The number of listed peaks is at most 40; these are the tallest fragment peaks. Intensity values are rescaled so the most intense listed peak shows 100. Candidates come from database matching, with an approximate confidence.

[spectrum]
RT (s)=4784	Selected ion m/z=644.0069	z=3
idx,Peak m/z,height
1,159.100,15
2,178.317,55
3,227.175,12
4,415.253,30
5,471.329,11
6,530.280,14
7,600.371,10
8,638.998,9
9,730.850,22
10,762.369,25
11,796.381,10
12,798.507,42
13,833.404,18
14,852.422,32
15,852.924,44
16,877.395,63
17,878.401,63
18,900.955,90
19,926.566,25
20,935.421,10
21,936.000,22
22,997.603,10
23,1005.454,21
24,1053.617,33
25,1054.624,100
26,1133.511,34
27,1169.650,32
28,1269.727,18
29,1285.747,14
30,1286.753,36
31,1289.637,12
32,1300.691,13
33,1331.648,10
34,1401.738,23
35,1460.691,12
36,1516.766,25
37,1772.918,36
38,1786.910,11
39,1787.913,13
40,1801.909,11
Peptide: ILLNEVVQAGDMTDKQR 99%
PTMs: none
Precursor mass error: -0.0 ppm
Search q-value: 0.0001
Peak annotations: 852.422 y15^2+, 159.100 z1 +R, 415.253 z3 +KQ, 530.280 z4 +D, 762.369 z6 +MT, 877.395 z7 +D, 1005.454 z9 +AG, 1133.511 z10 +Q, 1331.648 z12 +VV, 1460.691 z13 +E, 730.850 z13^2+, 900.955 z16^2+ +LLN, 227.175 b2 +IL, 471.329 c4, 600.371 c5 +E, 798.507 c7 +VV, 926.566 c8 +Q, 997.603 c9 +A, 1054.624 c10 +G, 1169.650 c11 +D, 1300.691 c12 +M, 1401.738 c13 +T, 1516.766 c14 +D, 1772.918 c16 +KQ, 878.401 z7+1, 935.421 z8+1, 1801.909 z16+1, 1053.617 c10-1, 852.924 y15^2+ 13C

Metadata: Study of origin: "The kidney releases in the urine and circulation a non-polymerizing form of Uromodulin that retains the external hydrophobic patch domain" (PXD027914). Recorded for this sample: organism: Homo sapiens; method: Orbitrap Fusion Lumos, trypsin digest, EThcD. Peptides were generated by digestion with trypsin. Acquired with EThcD fragmentation.